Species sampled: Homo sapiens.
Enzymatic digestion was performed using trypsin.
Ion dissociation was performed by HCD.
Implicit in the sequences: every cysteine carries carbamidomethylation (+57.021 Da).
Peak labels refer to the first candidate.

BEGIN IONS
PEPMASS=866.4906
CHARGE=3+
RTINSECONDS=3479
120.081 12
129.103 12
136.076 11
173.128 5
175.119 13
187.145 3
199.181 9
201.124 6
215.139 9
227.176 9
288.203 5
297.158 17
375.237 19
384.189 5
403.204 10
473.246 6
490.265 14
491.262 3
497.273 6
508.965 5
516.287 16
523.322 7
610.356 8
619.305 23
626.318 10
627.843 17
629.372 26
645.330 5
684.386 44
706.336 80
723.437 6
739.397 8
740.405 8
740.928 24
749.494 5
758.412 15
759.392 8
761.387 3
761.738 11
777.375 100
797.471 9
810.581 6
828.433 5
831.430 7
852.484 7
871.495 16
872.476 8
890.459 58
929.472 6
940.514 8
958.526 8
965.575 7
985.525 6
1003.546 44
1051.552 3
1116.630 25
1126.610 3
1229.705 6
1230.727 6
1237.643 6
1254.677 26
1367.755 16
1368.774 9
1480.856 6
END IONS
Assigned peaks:
- 175.12: y1+
- 288.20: y2+
- 375.24: y3+
- 490.27: y4+
- 619.31: y5+
- 706.34: y6+
- 777.38: y7+
- 890.46: y8+
- 1003.55: y9+
- 1116.63: y10+
- 1229.71: y11+
- 215.14: b2+
- 403.20: b4+
- 516.29: b5+
- 629.37: b6+
- 758.41: b7+
- 871.50: b8+
- 958.53: b9+
- 1126.61: b11+
- 1254.68: b12+
- 1367.76: b13+
- 1480.86: b14+
- 985.53: y9-H2O+
- 740.41: b7-H2O+
- 940.51: b9-H2O+
- 1237.64: b12-NH3+
- 187.15: a2+
- 173.13: LS-CO internal
- 199.18: LL-CO internal
- 201.12: LS internal
- 227.18: LL internal
- 297.16: PAQ internal
- 384.19: SPAQ internal
- 523.32: PAQLL internal
Candidates:
* ITGMLLELSPAQLLLLLASEDSLR via the M+1 peak, 0.90
Modifications: none; Elemental formula: C116H202N28O36S; Calculated monoisotopic mass: 2595.4557 Da; Intensity explained: 69%; Cleavages seen: 20 of 23; Species: Homo sapiens; Neutral mass: 2596.450 Da (M+1 peak); Stretches of unproven order: I1-T2, G3-M4, P10-A11